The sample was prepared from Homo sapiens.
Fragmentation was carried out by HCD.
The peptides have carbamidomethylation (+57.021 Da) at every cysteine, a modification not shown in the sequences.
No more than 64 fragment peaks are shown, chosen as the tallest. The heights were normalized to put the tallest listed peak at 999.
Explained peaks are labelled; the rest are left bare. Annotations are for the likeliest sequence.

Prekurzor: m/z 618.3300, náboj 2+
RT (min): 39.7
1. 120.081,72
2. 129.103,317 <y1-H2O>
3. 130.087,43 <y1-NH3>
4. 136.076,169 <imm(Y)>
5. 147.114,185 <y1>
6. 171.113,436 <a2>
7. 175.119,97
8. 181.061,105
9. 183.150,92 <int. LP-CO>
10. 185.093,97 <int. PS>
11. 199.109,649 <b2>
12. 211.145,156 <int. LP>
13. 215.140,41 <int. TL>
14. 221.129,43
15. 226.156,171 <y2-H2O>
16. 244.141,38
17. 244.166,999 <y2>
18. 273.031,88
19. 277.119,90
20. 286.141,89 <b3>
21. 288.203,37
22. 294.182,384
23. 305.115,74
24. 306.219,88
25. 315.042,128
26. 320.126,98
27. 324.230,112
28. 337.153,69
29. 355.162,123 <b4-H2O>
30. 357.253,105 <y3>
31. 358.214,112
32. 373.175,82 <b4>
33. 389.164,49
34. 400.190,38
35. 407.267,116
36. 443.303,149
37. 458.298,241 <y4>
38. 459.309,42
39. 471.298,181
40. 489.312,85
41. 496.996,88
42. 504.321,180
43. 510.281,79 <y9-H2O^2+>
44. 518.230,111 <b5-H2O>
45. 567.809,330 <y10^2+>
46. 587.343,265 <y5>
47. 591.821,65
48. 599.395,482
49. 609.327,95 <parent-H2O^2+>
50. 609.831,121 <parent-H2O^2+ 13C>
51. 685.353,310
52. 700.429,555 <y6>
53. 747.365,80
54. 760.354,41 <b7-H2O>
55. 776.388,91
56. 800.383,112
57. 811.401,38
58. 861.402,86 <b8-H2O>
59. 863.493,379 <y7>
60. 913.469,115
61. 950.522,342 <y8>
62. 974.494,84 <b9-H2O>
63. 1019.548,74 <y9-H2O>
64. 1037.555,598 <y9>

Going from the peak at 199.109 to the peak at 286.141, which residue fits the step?
The residue matching the gap of 87.032 is serine (S), residue mass 87.032.

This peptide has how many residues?
11 amino acid residues.

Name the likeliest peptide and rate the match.
TPSSYIETLPK - very strong, 99%

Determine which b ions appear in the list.
b2, b3 and b4.

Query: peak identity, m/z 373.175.
The signal at m/z 373.175 is annotated b4: the first 4 residues (TPSS), charge 1+.